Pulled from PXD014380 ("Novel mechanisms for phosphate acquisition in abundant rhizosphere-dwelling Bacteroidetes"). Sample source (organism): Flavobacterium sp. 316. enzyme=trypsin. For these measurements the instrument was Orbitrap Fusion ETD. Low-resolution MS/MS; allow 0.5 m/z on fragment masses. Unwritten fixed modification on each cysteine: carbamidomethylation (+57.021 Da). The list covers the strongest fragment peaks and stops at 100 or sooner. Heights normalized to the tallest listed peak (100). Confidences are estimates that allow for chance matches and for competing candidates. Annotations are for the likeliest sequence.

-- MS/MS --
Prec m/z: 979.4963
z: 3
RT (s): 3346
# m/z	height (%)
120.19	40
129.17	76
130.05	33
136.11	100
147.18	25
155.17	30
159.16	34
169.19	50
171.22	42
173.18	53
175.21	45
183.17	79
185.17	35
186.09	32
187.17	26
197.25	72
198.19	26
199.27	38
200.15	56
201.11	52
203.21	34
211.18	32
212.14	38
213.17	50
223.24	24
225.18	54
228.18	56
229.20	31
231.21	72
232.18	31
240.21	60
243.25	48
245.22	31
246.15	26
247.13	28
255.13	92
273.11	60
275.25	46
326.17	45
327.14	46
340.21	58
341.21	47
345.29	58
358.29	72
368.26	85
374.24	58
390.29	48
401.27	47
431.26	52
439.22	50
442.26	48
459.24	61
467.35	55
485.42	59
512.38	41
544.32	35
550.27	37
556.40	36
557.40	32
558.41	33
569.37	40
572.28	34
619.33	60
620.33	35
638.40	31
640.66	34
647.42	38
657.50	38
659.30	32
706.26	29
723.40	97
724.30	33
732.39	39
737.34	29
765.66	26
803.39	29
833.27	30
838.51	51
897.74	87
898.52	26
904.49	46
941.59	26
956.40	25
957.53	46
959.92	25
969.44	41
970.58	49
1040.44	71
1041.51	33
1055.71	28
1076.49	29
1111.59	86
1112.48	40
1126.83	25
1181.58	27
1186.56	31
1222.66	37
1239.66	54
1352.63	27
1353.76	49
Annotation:
- 147.18: y1 +K
- 275.25: y2 +K
- 374.24: y3 +V
- 723.40: y6 +GYE
- 838.51: y7 +D
- 969.44: y8 +M
- 1040.44: y9 +A
- 1111.59: y10 +A
- 1239.66: y11 +Q
- 1352.63: y12 +L
- 897.74: y16++
- 1076.49: y19++ +EID
- 1126.83: y20++ +T
- 273.11: b4
- 1353.76: b14
- 129.17: b2 or y1-H2O
- 136.11: Y immonium
- 724.30: y6 isotope
- 1041.51: y9 isotope
- 1112.48: y10 isotope
Peptide: GAGSIVTVTEIDPICALQAAMDGYEVKK
Match confidence: 99%
Modified residues: only the fixed ones
Cleavages seen: 15 of 27
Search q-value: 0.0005
Residues the ladder does not order: G1-S4, I5-V8, E10-D12, P13-I14, C15-A16, G23-E25